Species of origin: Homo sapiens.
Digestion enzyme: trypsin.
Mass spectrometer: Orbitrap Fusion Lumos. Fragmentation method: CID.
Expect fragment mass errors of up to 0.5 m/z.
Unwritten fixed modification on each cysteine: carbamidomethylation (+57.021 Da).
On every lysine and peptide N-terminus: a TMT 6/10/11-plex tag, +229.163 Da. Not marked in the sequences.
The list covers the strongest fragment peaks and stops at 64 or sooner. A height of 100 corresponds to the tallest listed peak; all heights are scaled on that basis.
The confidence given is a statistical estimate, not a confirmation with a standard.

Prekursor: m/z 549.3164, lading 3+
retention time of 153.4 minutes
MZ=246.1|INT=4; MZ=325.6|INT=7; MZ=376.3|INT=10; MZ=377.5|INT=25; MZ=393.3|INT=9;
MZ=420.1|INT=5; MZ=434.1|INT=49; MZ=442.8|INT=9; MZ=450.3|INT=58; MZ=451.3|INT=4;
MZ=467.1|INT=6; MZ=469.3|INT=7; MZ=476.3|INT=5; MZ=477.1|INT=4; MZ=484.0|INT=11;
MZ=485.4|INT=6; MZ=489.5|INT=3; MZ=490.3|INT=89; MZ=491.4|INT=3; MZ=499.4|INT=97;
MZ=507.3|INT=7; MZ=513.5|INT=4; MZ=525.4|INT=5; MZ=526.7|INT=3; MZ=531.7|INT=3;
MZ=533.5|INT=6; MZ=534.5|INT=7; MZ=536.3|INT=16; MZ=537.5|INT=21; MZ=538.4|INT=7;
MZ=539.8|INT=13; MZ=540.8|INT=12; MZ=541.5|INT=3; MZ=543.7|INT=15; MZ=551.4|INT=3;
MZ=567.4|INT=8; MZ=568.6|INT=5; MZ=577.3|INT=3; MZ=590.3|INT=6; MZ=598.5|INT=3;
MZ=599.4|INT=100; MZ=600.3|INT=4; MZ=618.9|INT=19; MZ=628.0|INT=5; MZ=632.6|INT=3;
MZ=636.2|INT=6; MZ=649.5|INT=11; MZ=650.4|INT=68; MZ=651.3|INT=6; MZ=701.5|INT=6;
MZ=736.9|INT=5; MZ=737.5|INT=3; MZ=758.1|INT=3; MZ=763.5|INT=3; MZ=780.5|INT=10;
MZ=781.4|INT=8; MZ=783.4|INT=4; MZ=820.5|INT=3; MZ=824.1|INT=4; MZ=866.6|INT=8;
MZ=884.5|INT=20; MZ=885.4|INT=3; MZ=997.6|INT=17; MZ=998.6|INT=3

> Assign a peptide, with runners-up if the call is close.
1) LSHWLMLCK - 0.98

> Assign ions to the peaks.
376.3 → y1
377.5 → b4 2+
434.1 → b5 2+
490.3 → b6-H2O 2+
499.4 → b6 2+
536.3 → y2
543.7 → precursor-H2O 3+
567.4 → b3
649.5 → y3
763.5 → y4-NH3
780.5 → y4
866.6 → b5
997.6 → b6
998.6 → b6 M+1